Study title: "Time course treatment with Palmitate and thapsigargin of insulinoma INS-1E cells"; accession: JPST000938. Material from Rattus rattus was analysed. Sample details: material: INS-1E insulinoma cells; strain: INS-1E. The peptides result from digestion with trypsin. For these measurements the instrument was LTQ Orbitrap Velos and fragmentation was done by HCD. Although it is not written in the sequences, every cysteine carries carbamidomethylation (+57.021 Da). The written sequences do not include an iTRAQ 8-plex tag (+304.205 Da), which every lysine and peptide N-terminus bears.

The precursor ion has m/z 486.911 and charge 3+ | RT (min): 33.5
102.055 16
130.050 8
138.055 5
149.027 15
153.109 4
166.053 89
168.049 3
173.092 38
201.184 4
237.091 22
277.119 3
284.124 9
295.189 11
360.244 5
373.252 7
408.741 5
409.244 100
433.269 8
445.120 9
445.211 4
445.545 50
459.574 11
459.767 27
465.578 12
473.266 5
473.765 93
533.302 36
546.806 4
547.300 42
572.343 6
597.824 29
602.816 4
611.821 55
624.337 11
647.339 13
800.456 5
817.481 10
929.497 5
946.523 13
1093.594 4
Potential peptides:
  QRIDEFEAM[Oxidation], probability 99%
Modified residues: oxidation on M9
Theoretical neutral mass: 1457.7127 Da
Intensity explained: 69%
Cleavages seen: 7 of 8
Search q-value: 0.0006
Observed mass: 1457.711 Da
Residues whose order the peaks leave open: I3-D4
Fragment ions:
m/z 409.244: b_4++
m/z 473.765: b_5++
m/z 166.053: y_1
m/z 611.821: b_7++
m/z 547.300: b_6++
m/z 173.092: y_2-CH4SO
m/z 237.091: y_2
m/z 102.055: immonium E
m/z 946.523: b_5
m/z 647.339: b_8++
m/z 465.578: prec-CH4SO+++
m/z 295.189: b_2++
m/z 817.481: b_4
m/z 433.269: b_1
m/z 572.343: b_2-NH3
m/z 929.497: b_5-NH3
m/z 800.456: b_4-NH3
m/z 602.816: b_7-H2O++
m/z 1093.594: b_6
m/z 277.119: int EF